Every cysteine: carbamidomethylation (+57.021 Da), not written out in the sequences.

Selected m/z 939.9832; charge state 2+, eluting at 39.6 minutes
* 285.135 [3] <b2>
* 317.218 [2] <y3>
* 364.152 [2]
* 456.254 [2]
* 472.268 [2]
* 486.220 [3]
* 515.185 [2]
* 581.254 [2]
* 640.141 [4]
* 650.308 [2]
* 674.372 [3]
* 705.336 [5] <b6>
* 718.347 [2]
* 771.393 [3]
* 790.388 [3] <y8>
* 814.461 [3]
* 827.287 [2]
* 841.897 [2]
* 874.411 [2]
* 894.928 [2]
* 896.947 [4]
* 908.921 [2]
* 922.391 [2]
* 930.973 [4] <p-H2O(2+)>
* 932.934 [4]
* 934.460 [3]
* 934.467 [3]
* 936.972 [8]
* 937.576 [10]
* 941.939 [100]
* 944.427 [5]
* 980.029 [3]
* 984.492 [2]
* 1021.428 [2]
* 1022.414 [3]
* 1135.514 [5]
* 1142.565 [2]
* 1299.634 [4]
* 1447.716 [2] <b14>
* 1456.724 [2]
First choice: HFISGYTALVAGTEDGIK (0.65)
Neutral mass: 1877.952 Da

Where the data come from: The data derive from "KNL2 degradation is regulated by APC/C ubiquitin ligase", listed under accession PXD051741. Sample: Arabidopsis thaliana. Recorded for this sample: extract: IgG bead affinity purification, in-gel tryptic digest. Proteins were proteolysed with trypsin. Spectrometer: maXis.